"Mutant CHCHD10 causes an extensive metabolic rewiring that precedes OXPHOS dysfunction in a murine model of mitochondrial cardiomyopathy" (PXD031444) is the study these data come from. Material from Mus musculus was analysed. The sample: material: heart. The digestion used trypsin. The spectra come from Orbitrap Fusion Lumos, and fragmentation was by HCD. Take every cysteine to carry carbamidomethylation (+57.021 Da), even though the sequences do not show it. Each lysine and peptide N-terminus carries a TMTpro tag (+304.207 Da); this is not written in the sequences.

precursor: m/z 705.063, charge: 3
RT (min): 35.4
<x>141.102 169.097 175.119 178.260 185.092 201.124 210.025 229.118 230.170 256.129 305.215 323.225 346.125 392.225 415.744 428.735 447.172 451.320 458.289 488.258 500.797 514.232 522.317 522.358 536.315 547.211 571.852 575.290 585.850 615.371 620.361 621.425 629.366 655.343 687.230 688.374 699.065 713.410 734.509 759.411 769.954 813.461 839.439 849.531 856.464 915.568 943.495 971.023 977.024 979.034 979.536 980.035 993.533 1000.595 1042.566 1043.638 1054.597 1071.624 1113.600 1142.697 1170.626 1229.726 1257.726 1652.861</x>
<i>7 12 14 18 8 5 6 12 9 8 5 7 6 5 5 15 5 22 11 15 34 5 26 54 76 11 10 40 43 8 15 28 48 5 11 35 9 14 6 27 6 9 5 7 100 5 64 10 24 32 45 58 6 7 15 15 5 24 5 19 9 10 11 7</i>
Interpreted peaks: 175.12 is y1 +R | 488.26 is y5 | 575.29 is y6 +S | 688.37 is y7 +L | 759.41 is y8 +A | 856.46 is y9 +P | 428.74 is y9++ | 943.50 is y10 +S | 1042.57 is y11 +V | 1113.60 is y12 +A | 1170.63 is y13 +G | 1652.86 is y19 | 415.74 is b6++ | 1000.60 is b8 +LG | 500.80 is b8++ | 1071.62 is b9 +A | 536.32 is b9++ | 585.85 is b10++ +V | 1257.73 is b11 +S | 629.37 is b11++ | 713.41 is b13++ +PA | 769.95 is b14++ +L | 839.44 is y9-NH3 | 1054.60 is b9-NH3 | 620.36 is b11-H2O++ | 1229.73 is a11 | 699.07 is precursor-H2O+++ | 141.10 is int(PA-CO) | 169.10 is int(PA) | 185.09 is int(SP) | 201.12 is int(SL) | 256.13 is int(SPA) | 305.22 is intact tag
Assignment: RPAGGSLGAVSPALSGGQAR
Confidence: secure
Elemental formula: C83[13C]7H154N28[15N]2O28 | Protein: Ras-related protein Rab-12 (Rab12, P35283) | Measured neutral mass: 2112.167 Da | Order not shown by the fragments: P2-S6, G16-A19